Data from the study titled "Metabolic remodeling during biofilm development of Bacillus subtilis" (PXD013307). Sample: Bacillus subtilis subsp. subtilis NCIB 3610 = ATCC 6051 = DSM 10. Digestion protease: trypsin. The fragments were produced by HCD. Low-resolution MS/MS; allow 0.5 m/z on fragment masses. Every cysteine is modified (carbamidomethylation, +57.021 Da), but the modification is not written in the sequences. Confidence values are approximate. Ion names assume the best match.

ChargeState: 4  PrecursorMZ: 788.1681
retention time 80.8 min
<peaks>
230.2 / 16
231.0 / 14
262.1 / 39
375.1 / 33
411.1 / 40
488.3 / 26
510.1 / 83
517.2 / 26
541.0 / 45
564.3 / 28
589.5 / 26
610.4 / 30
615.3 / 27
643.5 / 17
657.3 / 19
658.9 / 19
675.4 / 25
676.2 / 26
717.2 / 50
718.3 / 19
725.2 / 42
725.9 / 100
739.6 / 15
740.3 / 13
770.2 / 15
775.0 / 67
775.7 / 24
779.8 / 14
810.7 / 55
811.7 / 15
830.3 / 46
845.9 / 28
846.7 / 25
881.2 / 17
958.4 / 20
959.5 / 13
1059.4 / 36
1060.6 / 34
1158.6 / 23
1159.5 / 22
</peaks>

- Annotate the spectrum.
  262.1 y2; 375.1 y3; 488.3 y4; 589.5 y5; 717.2 y6; 830.3 y7; 958.4 y8; 1059.4 y9; 1158.6 y10; 610.4 b12 2+; 676.2 b13 2+; 725.2 b14 2+; 775.0 b15 2+; 517.2 b15 3+; 810.7 b16 2+; 845.9 b17 2+; 564.3 b17 3+; 718.3 y6 13C; 959.5 y8 13C

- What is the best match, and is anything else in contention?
  GGHAAYPHLAEDMVVAASTLVTQLQTIISR
Est. probability: 99%
Competing matches: none in contention

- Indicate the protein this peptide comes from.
  N-acetyldiaminopimelate deacetylase (ykuR, O34916), residues 186 to 215.

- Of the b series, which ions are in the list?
  b12, b13, b14, b15, b16 and b17.